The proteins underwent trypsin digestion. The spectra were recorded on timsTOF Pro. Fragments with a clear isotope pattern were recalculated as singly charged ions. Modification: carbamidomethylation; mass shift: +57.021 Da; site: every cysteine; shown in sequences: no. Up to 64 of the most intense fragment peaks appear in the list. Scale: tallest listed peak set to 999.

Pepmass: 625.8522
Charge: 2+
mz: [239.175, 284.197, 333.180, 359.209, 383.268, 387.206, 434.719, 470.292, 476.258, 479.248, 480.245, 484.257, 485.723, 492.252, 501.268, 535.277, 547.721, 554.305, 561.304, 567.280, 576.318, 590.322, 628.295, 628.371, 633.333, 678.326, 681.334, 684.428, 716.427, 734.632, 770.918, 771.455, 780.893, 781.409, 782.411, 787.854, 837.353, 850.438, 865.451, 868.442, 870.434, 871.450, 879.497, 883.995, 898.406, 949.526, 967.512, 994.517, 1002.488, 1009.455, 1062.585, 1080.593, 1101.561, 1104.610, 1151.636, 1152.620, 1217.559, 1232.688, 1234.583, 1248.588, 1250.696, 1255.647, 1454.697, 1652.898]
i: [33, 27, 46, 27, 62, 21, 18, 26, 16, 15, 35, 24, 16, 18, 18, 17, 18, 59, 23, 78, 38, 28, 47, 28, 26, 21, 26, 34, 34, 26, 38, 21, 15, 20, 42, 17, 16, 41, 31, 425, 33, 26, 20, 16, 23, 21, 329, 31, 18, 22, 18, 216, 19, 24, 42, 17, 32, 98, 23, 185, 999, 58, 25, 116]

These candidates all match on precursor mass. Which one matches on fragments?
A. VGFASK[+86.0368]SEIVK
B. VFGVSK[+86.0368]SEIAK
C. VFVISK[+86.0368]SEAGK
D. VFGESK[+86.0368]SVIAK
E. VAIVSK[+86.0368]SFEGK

The peptide is VAIVSK[+86.0368]SFEGK (E). Ion types: b and y; matched: 3 for A, 3 for B, 3 for C, 3 for D and 17 for E.

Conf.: good
Peak annotations: {"333.180": "y3 +EGK", "480.245": "y4 +F", "567.280": "y5 +S", "781.409": "y6 +K[+86.0368]", "868.442": "y7 +S", "434.719": "y7^2", "967.512": "y8 +V", "484.257": "y8^2", "1080.593": "y9 +I", "1151.636": "y10 +A", "576.318": "y10^2", "284.197": "b3 +VAI", "383.268": "b4 +V", "470.292": "b5 +S", "684.428": "b6 +K[+86.0368]", "771.455": "b7 +S", "1104.610": "b10 +FEG", "850.438": "y7-H2O", "1062.585": "y9-H2O", "1250.696": "p"}